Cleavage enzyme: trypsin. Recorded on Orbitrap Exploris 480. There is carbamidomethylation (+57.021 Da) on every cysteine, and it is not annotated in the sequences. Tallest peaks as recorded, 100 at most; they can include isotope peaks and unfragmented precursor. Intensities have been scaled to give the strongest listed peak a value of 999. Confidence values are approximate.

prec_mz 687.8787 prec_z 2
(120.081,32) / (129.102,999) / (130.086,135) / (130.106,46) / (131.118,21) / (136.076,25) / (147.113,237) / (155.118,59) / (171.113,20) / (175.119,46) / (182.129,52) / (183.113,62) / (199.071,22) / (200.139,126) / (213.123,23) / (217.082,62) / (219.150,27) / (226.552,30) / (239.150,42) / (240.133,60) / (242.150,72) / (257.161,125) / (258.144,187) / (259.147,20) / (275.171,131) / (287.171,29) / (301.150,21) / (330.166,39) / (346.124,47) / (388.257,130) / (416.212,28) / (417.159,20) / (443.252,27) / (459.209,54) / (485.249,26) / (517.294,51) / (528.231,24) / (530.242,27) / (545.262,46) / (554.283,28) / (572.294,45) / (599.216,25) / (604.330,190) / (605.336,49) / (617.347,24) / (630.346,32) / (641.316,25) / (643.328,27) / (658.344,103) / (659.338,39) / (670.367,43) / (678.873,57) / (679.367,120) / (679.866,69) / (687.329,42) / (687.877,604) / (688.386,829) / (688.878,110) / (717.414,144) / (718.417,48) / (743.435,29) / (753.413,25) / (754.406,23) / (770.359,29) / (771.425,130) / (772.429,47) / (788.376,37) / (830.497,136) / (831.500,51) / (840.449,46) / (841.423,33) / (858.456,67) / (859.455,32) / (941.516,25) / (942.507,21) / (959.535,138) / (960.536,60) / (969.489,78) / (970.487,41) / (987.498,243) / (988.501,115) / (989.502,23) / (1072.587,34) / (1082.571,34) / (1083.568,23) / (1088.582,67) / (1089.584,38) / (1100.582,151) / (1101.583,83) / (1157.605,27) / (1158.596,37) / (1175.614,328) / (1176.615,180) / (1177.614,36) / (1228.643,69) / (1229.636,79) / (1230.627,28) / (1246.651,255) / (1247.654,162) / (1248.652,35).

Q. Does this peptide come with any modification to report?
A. Modifications to report: none.

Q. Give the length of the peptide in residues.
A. The peptide has 12 residues.

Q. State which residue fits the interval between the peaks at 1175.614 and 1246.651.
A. The gap is 71.037, which matches alanine (A), residue mass 71.037.

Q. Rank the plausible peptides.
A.
1) KASEELLSELQK (secure)

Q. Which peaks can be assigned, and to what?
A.
m/z 129.102: y1-H2O+
m/z 687.877: precursor++
m/z 1175.614: y10+
m/z 1246.651: y11+
m/z 987.498: b9+
m/z 147.113: y1+
m/z 604.330: y5+
m/z 258.144: y2-NH3+
m/z 1176.615: y10+ M+1
m/z 1247.654: y11+ M+1
m/z 1100.582: b10+
m/z 717.414: y6+
m/z 959.535: y8+
m/z 830.497: y7+
m/z 130.086: y1-NH3+
m/z 275.171: y2+
m/z 388.257: y3+
m/z 771.425: b7+
m/z 200.139: b2+
m/z 257.161: y2-H2O+
m/z 679.367: precursor-NH3++
m/z 988.501: b9+ M+1
m/z 658.344: b6+
m/z 1101.583: b10+ M+1
m/z 1229.636: y11-NH3+
m/z 969.489: b9-H2O+
m/z 242.150: internal LQ
m/z 1228.643: b11+
m/z 679.866: precursor-NH3++ M+1
m/z 1088.582: y9+
m/z 858.456: b8+
m/z 217.082: internal SE
m/z 183.113: b2-NH3+
m/z 960.536: y8+ M+1
m/z 678.873: precursor-H2O++
m/z 459.209: internal SEEL
m/z 182.129: b2-H2O+
m/z 517.294: y4+
m/z 831.500: y7+ M+1
m/z 605.336: y5+ M+1
m/z 718.417: y6+ M+1
m/z 772.429: b7+ M+1
m/z 346.124: internal SEE
m/z 130.106: y1-H2O+ M+1
m/z 840.449: b8-H2O+
m/z 545.262: b5+
m/z 970.487: b9-H2O+ M+1
m/z 330.166: internal LSE
m/z 1089.584: y9+ M+1
m/z 1158.596: y10-NH3+
m/z 1177.614: y10+ M+2
m/z 1248.652: y11+ M+2
m/z 1082.571: b10-H2O+
m/z 1072.587: a10+
m/z 841.423: b8-NH3+
m/z 630.346: a6+
m/z 859.455: b8+ M+1
m/z 287.171: b3+
m/z 416.212: b4+
m/z 1157.605: y10-H2O+
m/z 443.252: internal ELLS
m/z 485.249: b9-H2O++
m/z 753.413: b7-H2O+
m/z 641.316: b6-NH3+
m/z 528.231: b5-NH3+
m/z 1083.568: b10-H2O+ M+1
m/z 989.502: b9+ M+2
m/z 199.071: internal SE-H2O
m/z 942.507: y8-NH3+
m/z 259.147: y2-NH3+ M+1
m/z 417.159: internal ASEE

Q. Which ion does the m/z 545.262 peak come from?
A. The peak at m/z 545.262 comes from b5+, that is, the first 5 residues (KASEE), charge 1+.